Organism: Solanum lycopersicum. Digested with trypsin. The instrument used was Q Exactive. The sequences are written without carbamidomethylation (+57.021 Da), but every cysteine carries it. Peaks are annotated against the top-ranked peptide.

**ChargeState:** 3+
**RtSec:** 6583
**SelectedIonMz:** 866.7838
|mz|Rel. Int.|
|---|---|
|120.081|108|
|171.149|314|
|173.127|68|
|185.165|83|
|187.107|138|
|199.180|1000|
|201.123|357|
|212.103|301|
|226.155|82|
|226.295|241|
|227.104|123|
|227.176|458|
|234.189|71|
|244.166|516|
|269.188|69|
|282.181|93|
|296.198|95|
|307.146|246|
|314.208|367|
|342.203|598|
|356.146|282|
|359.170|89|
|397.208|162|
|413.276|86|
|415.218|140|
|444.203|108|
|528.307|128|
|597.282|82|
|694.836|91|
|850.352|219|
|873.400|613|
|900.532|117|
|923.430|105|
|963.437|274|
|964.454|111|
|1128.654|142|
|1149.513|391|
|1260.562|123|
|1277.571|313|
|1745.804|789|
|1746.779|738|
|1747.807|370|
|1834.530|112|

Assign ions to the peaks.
{"y2": 307.146, "y3": 444.203, "y6": 850.352, "y7": 963.437, "y8": 1149.513, "y9": 1277.571, "y13": 1745.804, "y13++": 873.400, "b2": 227.176, "b3": 342.203, "b5": 528.307, "y9-NH3": 1260.562, "a2": 199.180, "a3": 314.208, "int(SL-CO)": 173.127, "int(VS)": 187.107, "int(SL)": 201.123, "int(PE)": 227.104, "int(PEE)": 356.146, "int(VSLL)": 413.276, "int(IDVS)": 415.218}

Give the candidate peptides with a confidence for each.
LIDVSLLVPEEIQWLNEYHCK
Posterior probability: 99%

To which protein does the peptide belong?
Xaa-Pro aminopeptidase (app2, Q93X45), residues 608 to 628.